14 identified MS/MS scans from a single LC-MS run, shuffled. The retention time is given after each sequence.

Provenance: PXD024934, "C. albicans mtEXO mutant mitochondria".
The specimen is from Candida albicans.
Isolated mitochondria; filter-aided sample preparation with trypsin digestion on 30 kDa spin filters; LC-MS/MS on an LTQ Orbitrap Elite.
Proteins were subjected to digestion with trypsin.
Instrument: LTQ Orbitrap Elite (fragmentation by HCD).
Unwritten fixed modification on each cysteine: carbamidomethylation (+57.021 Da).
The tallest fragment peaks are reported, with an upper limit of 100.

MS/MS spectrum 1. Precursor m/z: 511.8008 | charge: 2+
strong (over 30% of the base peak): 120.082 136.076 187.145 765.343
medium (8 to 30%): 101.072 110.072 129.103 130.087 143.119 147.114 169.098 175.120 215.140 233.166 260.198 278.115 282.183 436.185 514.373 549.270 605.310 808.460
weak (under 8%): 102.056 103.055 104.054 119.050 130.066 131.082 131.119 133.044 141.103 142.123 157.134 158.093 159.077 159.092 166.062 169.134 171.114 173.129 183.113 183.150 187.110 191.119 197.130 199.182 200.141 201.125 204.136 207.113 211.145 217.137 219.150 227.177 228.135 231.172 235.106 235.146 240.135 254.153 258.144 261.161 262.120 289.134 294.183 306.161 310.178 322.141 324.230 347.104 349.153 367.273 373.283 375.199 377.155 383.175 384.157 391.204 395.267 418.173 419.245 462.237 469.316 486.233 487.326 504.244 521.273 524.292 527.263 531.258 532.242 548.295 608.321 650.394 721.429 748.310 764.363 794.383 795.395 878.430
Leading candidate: TLSAYNIIK (very strong, 99%)
Peaks accounted for:
- 129.103: y1-18
- 130.087: y1-17
- 136.076: imm(Y)
- 147.114: y1
- 187.145: a2
- 197.130: b2-18
- 215.140: b2
- 260.198: y2
- 322.141: internal SAY
- 349.153: internal AYN
- 373.283: y3
- 436.185: internal SAYN
- 462.237: internal AYNI
- 469.316: y4-18
- 487.326: y4
- 650.394: y5
- 721.429: y6
- 808.460: y7
RT (min): 74.1

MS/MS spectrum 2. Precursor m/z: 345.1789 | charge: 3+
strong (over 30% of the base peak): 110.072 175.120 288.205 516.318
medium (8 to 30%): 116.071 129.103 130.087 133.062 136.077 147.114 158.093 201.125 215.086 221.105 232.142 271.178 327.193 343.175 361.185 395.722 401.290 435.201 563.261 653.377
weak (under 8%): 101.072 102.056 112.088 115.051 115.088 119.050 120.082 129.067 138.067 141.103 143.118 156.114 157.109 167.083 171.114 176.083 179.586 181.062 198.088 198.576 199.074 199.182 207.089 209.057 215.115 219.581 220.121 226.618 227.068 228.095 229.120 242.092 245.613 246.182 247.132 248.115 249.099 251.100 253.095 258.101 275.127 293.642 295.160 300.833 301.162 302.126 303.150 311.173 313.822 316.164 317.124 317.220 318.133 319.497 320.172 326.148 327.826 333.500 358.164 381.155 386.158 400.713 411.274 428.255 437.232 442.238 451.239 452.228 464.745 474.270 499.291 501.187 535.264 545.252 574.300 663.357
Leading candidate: DQHHDILR (very strong, 99%)
Peaks accounted for:
- 101.072: imm(Q)
- 110.072: imm(H)
- 112.088: imm(R-17)
- 157.109: y1-18
- 158.093: y1-17
- 175.120: y1
- 201.125: internal DI-28
- 227.068: b2-17
- 229.120: internal DI
- 247.132: internal HH-28
- 251.100: b4-17(2+)
- 253.095: internal HD
- 271.178: y2-17
- 275.127: internal HH
- 288.205: y2
- 317.124: b5(2+)
- 327.193: y5(2+)
- 381.155: b3
- 395.722: y6(2+)
- 401.290: y3
- 451.239: y7-17(2+)
- 499.291: y4-17
- 501.187: b4-17
- 516.318: y4
- 653.377: y5
RT (min): 23.1

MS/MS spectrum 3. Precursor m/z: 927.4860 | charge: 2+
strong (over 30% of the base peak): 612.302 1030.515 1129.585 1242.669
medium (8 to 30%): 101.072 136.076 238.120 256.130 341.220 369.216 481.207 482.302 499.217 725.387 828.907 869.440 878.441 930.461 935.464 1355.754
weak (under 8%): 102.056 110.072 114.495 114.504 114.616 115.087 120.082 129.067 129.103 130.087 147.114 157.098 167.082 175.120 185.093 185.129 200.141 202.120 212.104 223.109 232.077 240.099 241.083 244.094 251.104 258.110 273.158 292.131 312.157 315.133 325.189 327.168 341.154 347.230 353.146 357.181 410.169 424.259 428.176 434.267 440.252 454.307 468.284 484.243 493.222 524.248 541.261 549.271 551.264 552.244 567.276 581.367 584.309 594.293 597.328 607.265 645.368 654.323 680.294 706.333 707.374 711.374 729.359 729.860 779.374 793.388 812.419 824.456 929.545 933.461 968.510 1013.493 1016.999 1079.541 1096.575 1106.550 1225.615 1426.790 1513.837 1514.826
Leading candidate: AGDPSAIIVPNLVNCSAR (very strong, 99%)
Peaks accounted for:
- 101.072: a2
- 129.067: b2
- 157.098: internal PS-28
- 167.082: internal PS-18
- 175.120: y1
- 185.093: internal PS
- 185.129: internal AI
- 212.104: internal PN
- 238.120: internal PSA-18
- 244.094: b3
- 256.130: internal PSA
- 325.189: internal PNL
- 369.216: internal PSAI
- 410.169: b5-18
- 424.259: internal IVPN
- 428.176: b5
- 481.207: b6-18
- 482.302: internal PSAII
- 493.222: y4
- 499.217: b6
- 581.367: internal PSAIIV
- 584.309: a7
- 594.293: b7-18
- 607.265: y5
- 612.302: b7
- 706.333: y6
- 707.374: b8-18
- 725.387: b8
- 824.456: b9
- 933.461: y8
- 1013.493: y9-17
- 1030.515: y9
- 1129.585: y10
- 1242.669: y11
- 1355.754: y12
- 1426.790: y13
- 1513.837: y14
RT (min): 103.5

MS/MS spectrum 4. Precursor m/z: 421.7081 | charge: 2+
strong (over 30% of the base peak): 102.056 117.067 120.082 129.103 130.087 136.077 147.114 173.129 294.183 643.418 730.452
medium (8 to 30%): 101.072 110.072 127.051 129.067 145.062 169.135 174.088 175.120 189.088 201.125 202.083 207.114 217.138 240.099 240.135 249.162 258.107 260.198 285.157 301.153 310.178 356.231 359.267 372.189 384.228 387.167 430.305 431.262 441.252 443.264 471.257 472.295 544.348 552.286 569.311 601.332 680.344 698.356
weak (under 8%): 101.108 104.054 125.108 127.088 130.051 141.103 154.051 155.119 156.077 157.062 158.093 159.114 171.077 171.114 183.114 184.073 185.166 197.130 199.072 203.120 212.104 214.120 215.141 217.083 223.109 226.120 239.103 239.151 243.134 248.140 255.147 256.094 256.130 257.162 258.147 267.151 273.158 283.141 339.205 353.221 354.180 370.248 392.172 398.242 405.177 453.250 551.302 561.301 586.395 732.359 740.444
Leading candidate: GSEQFFK (very strong, 98%)
Peaks accounted for:
- 101.072: imm(Q)
- 101.108: imm(K)
- 102.056: imm(E)
- 117.067: a2
- 120.082: imm(F)
- 127.051: b2-18
- 129.103: y1-18
- 130.087: y1-17
- 145.062: b2
- 147.114: y1
- 256.094: b3-18
- 285.157: y4(2+)
- 294.183: y2
- 387.167: internal EQF-18
- 405.177: internal EQF
- 441.252: y3
- 551.302: y4-18
- 552.286: y4-17
- 569.311: y4
- 680.344: y5-18
- 698.356: y5
Looks chimeric with: LSGGVAVIK (2+, m/z 422.27): b2 201.125, b3 258.147, y2 260.198, y3 359.267, y4 430.305, y6 586.395, y7 643.418, y8 730.452
RT (min): 44.7

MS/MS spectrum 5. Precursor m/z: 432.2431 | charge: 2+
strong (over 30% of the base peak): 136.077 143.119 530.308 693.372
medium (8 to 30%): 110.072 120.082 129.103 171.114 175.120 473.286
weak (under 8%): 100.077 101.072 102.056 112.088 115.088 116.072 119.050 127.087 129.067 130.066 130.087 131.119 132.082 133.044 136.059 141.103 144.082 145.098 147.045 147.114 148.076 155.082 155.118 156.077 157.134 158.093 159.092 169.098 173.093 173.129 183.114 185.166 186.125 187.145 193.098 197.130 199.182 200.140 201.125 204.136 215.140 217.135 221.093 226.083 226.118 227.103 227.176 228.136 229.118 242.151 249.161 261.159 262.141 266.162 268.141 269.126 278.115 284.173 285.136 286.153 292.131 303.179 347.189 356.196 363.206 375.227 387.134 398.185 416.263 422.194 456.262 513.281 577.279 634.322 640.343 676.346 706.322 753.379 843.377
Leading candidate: GLYGGLQR (very strong, 99%)
Peaks accounted for:
- 101.072: imm(Q)
- 112.088: imm(R-17)
- 136.077: imm(Y)
- 143.119: a2
- 158.093: y1-17
- 171.114: b2
- 175.120: y1
- 193.098: internal YG-28
- 221.093: internal YG
- 228.136: internal GGL
- 242.151: internal LQ
- 278.115: internal YGG
- 286.153: y2-17
- 303.179: y2
- 347.189: y6(2+)
- 356.196: internal GGLQ
- 416.263: y3
- 456.262: y4-17
- 473.286: y4
- 513.281: y5-17
- 530.308: y5
- 676.346: y6-17
- 693.372: y6
RT (min): 44.4

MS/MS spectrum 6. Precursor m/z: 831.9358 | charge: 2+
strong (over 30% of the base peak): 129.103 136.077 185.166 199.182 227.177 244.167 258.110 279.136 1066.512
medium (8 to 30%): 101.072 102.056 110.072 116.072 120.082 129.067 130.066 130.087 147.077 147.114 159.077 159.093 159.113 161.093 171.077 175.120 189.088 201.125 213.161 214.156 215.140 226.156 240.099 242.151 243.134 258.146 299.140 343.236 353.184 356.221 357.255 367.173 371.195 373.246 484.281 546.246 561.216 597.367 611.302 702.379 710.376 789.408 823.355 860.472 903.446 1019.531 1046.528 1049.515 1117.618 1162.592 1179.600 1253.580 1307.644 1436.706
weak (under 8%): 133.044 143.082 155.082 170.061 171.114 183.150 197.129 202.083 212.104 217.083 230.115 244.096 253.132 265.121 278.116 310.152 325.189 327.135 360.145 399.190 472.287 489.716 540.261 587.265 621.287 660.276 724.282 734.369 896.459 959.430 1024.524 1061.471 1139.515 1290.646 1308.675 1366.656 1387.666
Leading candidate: LLEQLYNSTEEVPK (very strong, 99%)
Peaks accounted for:
- 101.072: imm(Q)
- 102.056: imm(E)
- 129.103: y1-18
- 130.087: y1-17
- 136.077: imm(Y)
- 147.114: y1
- 199.182: a2
- 226.156: y2-18
- 227.177: b2
- 244.167: y2
- 343.236: y3
- 353.184: internal LEQ-18
- 356.221: b3
- 360.145: internal TEE
- 371.195: internal LEQ
- 472.287: y4
- 484.281: b4
- 597.367: b5
- 702.379: y6
- 789.408: y7
- 903.446: y8
- 1066.512: y9
- 1179.600: y10
- 1290.646: y11-17
- 1307.644: y11
- 1436.706: y12
RT (min): 94.6

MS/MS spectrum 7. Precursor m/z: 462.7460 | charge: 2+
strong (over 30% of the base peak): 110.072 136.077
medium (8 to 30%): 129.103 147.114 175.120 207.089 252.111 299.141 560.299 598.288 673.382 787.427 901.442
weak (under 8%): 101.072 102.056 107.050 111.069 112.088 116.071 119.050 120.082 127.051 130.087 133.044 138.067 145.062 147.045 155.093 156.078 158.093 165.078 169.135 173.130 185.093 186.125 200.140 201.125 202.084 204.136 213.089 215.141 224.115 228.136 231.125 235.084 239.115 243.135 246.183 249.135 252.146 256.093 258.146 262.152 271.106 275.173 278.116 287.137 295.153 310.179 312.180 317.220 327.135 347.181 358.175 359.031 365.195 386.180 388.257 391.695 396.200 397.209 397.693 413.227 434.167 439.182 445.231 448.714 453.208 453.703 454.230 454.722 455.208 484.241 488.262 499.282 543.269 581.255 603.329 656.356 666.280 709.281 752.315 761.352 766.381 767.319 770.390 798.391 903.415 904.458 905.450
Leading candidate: HNIFTHR (very strong, 99%)
Peaks accounted for:
- 110.072: imm(H)
- 112.088: imm(R-17)
- 120.082: imm(F)
- 158.093: y1-17
- 175.120: y1
- 224.115: a2
- 235.084: b2-17
- 252.111: b2
- 295.153: y2-17
- 312.180: y2
- 347.181: b3-18
- 365.195: b3
- 396.200: y3-17
- 413.227: y3
- 454.230: p-17(2+)
- 543.269: y4-17
- 560.299: y4
- 656.356: y5-17
- 673.382: y5
- 787.427: y6
RT (min): 23.4

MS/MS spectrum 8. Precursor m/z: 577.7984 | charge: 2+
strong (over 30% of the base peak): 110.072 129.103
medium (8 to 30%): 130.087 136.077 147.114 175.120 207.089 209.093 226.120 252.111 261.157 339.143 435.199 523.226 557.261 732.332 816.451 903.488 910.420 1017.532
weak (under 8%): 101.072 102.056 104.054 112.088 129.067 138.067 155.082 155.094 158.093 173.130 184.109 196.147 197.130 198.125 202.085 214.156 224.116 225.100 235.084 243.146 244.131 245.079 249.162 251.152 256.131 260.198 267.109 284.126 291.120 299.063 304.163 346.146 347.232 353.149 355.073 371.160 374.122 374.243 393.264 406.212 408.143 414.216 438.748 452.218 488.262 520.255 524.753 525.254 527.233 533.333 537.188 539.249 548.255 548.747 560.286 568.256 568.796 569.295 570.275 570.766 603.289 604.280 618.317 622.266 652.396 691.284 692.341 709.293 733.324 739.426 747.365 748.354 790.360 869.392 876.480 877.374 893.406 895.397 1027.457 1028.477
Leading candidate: HNSPGESVSLK (very strong, 99%)
Peaks accounted for:
- 102.056: imm(E)
- 110.072: imm(H)
- 129.103: y1-18
- 130.087: y1-17
- 147.114: y1
- 224.116: a2
- 235.084: b2-17
- 252.111: b2
- 260.198: y2
- 284.126: internal PGE
- 339.143: b3
- 346.146: b7-18(2+)
- 347.232: y3
- 371.160: internal SPGE
- 533.333: y5
- 557.261: internal PGESVS
- 568.796: p-18(2+)
- 569.295: p-18(2+) 13C
- 622.266: b6
- 691.284: b7-18
- 709.293: b7
- 790.360: b8-18
- 816.451: y8
- 895.397: b9
- 903.488: y9
- 1017.532: y10
Looks chimeric with: YIHSAGVIHR (2+, m/z 576.82): y1 175.120, b3 414.216, y6 652.396, y7 739.426, y8 876.480
RT (min): 25.8

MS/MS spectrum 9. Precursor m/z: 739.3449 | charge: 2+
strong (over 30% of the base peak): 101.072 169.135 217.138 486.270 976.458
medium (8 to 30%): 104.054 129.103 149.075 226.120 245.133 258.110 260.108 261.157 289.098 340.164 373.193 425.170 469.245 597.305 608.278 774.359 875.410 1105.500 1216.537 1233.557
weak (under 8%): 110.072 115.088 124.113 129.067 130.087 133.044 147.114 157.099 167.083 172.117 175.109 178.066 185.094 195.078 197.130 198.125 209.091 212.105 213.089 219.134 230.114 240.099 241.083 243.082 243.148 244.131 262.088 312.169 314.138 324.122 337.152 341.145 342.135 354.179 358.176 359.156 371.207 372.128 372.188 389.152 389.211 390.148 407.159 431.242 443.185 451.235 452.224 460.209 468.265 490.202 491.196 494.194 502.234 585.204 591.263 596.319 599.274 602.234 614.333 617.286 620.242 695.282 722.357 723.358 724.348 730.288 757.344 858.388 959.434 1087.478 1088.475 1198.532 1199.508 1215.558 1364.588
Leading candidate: IMQETTCQPQNK (very strong, 99%)
Peaks accounted for:
- 101.072: imm(Q)
- 104.054: imm(M)
- 129.103: y1-18
- 130.087: y1-17
- 133.044: imm(C(cam))
- 147.114: y1
- 198.125: internal QP-28
- 217.138: a2
- 226.120: internal QP
- 230.114: internal QE-28
- 240.099: internal QE-18
- 243.148: y2-18
- 244.131: y2-17
- 245.133: b2
- 258.110: internal QE
- 260.108: internal MQ
- 261.157: y2
- 262.088: internal TC
- 289.098: internal CQ
- 340.164: internal PQN
- 341.145: internal QET-18
- 354.179: internal QPQ
- 359.156: internal QET
- 371.207: y3-18
- 372.188: y3-17
- 373.193: b3
- 389.152: internal MQE
- 390.148: internal TCQ
- 460.209: internal QETT
- 469.245: y4-17
- 486.270: y4
- 490.202: internal MQET
- 491.196: internal TTCQ
- 502.234: b4
- 597.305: y5-17
- 608.278: y10-18(2+)
- 614.333: y5
- 617.286: y10(2+)
- 774.359: y6
- 858.388: y7-17
- 875.410: y7
- 959.434: y8-17
- 976.458: y8
- 1088.475: y9-17
- 1105.500: y9
- 1215.558: y10-18
- 1216.537: y10-17
- 1233.557: y10
RT (min): 24.8

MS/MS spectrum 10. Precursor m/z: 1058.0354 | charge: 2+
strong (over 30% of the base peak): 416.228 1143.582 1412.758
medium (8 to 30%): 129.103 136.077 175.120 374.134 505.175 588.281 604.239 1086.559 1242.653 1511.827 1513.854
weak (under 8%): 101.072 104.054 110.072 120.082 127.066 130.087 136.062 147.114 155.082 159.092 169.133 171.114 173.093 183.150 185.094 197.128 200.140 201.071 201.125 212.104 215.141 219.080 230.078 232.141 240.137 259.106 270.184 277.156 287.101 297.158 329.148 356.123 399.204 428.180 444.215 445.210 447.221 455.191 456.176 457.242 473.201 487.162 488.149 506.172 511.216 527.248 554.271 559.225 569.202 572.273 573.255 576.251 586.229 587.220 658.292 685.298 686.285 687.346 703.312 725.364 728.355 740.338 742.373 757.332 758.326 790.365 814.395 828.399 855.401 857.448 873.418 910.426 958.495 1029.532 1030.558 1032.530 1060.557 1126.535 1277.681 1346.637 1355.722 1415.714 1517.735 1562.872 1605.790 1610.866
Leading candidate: MSGNDVVGLVGGATGLVGDPSGR (very strong, 99%)
Peaks accounted for:
- 104.054: imm(M)
- 155.082: internal AT-18
- 171.114: internal GL
- 173.093: internal AT
- 175.120: y1
- 185.094: internal PS
- 201.071: b2-18
- 219.080: b2
- 230.078: internal ND
- 232.141: y2
- 259.106: internal SGN
- 270.184: internal VGL
- 287.101: internal GND
- 329.148: internal NDV
- 374.134: internal SGND
- 399.204: y4-17
- 416.228: y4
- 487.162: b5-18
- 488.149: b5-17
- 505.175: b5
- 576.251: a6
- 586.229: b6-18
- 587.220: b6-17
- 588.281: y6
- 604.239: b6
- 685.298: b7-18
- 686.285: b7-17
- 687.346: y7
- 703.312: b7
- 855.401: b9-18
- 857.448: y9
- 873.418: b9
- 958.495: y10
- 1029.532: y11
- 1086.559: y12
- 1143.582: y13
- 1242.653: y14
- 1355.722: y15
- 1412.758: y16
- 1511.827: y17
RT (min): 126.3

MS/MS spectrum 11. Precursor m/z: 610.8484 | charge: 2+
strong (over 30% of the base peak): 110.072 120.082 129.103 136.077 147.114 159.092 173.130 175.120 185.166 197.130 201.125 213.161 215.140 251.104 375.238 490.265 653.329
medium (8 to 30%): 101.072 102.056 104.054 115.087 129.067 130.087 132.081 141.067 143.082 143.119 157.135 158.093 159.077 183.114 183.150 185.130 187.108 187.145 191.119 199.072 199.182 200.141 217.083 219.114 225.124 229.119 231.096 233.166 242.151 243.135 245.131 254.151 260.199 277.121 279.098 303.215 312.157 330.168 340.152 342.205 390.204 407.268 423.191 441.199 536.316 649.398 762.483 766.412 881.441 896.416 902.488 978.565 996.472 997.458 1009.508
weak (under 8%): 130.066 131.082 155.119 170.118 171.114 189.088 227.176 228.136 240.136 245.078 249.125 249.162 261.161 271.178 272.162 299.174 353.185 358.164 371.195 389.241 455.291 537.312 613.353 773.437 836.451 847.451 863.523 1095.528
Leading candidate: ELDTLIEFIK (very strong, 99%)
Peaks accounted for:
- 102.056: a1
- 120.082: imm(F)
- 129.103: y1-18
- 130.087: y1-17
- 147.114: y1
- 215.140: a2
- 225.124: b2-18
- 243.135: b2
- 260.199: y2
- 330.168: a3
- 340.152: b3-18
- 358.164: b3
- 390.204: internal IEF
- 407.268: y3
- 441.199: b4-18
- 536.316: y4
- 649.398: y5
- 762.483: y6
- 863.523: y7
- 978.565: y8
RT (min): 139.7

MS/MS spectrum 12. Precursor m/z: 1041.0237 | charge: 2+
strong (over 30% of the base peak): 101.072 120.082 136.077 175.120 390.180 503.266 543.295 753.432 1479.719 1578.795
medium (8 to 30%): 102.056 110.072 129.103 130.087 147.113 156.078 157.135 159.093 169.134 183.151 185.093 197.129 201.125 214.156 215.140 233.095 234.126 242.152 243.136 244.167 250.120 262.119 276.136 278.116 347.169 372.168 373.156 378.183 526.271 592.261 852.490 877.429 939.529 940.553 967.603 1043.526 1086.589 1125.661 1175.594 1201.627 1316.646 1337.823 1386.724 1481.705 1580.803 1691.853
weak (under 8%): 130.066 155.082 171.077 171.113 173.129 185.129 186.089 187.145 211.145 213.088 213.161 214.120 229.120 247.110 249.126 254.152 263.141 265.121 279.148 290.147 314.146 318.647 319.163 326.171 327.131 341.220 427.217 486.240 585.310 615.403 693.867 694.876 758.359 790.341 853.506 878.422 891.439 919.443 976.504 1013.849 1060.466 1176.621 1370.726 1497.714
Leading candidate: NFQIVYDDFSVPIPVGDR (very strong, 99%)
Peaks accounted for:
- 101.072: imm(Q)
- 120.082: imm(F)
- 136.077: imm(Y)
- 169.134: internal VP-28
- 175.120: y1
- 183.151: internal PI-28
- 197.129: internal VP
- 211.145: internal PI
- 213.161: internal IV
- 214.156: internal QI-28
- 234.126: a2
- 242.152: internal QI
- 254.152: internal PVG
- 262.119: b2
- 263.141: internal VY
- 276.136: internal FQ
- 290.147: y2
- 341.220: internal QIV
- 347.169: y3
- 372.168: b3-18
- 373.156: b3-17
- 390.180: b3
- 486.240: b4-17
- 503.266: b4
- 526.271: y5-17
- 543.295: y5
- 585.310: b5-17
- 753.432: y7
- 852.490: y8
- 939.529: y9
- 1086.589: y10
- 1201.627: y11
- 1316.646: y12
- 1479.719: y13
- 1578.795: y14
- 1691.853: y15
RT (min): 144.6

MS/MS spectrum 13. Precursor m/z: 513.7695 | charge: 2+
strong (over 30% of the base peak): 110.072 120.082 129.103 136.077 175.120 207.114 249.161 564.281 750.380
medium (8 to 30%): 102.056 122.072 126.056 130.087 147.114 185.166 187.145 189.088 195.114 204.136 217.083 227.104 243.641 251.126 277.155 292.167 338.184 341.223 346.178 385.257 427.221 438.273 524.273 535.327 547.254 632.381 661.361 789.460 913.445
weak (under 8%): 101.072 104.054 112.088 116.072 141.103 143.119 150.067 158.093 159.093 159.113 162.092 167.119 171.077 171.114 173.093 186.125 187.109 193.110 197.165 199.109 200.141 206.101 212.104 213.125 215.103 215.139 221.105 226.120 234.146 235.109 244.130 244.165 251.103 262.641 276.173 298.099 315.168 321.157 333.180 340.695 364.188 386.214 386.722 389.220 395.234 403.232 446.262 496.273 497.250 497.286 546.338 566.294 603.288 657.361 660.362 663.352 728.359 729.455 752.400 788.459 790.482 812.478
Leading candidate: IYSVPEYR (very strong, 99%)
Peaks accounted for:
- 102.056: imm(E)
- 112.088: imm(R-17)
- 136.077: imm(Y)
- 158.093: y1-17
- 175.120: y1
- 249.161: a2
- 277.155: b2
- 321.157: y2-17
- 338.184: y2
- 346.178: b3-18
- 364.188: b3
- 547.254: y4-17
- 564.281: y4
- 663.352: y5
- 750.380: y6
- 913.445: y7
RT (min): 56.1

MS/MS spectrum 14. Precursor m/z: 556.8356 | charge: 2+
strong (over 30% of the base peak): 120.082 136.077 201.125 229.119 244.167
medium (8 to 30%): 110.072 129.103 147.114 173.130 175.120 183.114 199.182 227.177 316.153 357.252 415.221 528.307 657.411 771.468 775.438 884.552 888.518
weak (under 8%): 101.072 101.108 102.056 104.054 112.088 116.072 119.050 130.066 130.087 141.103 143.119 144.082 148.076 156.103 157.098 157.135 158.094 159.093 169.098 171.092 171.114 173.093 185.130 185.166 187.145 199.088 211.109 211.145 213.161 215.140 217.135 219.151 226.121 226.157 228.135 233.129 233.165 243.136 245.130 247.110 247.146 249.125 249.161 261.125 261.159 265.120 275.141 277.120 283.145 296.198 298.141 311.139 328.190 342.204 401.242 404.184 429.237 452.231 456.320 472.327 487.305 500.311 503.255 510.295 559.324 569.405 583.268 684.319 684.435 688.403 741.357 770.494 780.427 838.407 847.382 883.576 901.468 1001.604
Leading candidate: DIISDIVLPK (very strong, 99%)
Peaks accounted for:
- 101.108: imm(K)
- 129.103: y1-18
- 130.087: y1-17
- 147.114: y1
- 201.125: a2
- 211.109: b2-18
- 226.157: y2-18
- 229.119: b2
- 244.167: y2
- 298.141: internal ISD-18
- 316.153: internal ISD
- 328.190: internal DIV
- 342.204: b3
- 357.252: y3
- 401.242: a4
- 415.221: internal SDIV
- 429.237: b4
- 456.320: y4
- 569.405: y5
- 684.435: y6
- 771.468: y7
- 884.552: y8
RT (min): 123.7